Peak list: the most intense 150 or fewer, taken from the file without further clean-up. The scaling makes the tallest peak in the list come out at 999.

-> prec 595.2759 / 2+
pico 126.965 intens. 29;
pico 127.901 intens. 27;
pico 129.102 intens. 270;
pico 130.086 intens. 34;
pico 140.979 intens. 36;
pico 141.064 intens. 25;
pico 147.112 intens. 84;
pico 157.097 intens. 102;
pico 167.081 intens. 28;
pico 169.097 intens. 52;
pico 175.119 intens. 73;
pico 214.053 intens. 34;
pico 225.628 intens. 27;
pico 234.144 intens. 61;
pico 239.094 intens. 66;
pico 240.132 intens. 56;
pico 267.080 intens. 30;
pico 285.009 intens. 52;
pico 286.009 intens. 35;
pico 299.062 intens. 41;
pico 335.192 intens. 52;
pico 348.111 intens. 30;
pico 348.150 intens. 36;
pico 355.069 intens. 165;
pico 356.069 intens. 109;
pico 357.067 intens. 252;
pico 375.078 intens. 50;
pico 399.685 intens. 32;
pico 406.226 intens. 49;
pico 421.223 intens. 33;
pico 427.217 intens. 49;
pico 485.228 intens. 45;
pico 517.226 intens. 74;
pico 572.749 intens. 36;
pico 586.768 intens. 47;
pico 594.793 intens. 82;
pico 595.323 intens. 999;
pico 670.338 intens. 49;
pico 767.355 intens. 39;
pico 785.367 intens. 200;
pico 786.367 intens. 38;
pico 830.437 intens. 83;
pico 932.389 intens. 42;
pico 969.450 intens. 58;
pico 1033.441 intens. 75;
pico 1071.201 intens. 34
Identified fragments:
ion	m/z
y1+	147.112
y2+	234.144
y3+	335.192
y4+	406.226
y6+	670.338
y7+	785.367
y8+	932.389
y9+	1033.441
y9++	517.226
b2+	157.097
y1-NH3+	130.086
y7-H2O+	767.355
y9-CH4SO+	969.450
y9-CH4SO++	485.228
b3-H2O+	240.132
a2+	129.102
y7+ isotope	786.367
Likeliest peptide: GVTM(+15.99)DTYATSK
Match confidence: 99%
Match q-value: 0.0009
Protein match: NAD-dependent epimerase/dehydratase domain-containing protein (AXG93_464s1100, A0A176WQI7)
Location: 349-359
Organism: Marchantia polymorpha
Precursor neutral mass: 1188.537 Da

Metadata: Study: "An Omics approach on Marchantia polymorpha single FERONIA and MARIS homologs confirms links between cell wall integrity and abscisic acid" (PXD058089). The sample was sourced from Marchantia polymorpha. Recorded for this sample: run type: fraction series; material: thallus with rhizoids; pooled conditions: Tak-1, Tak-2, Mpfer-1, Mpmri-1; extract: strong cation exchange fractionation; fraction: SCX fraction 5. Proteolysis was carried out with trypsin. Measured on Q Exactive Plus (HCD).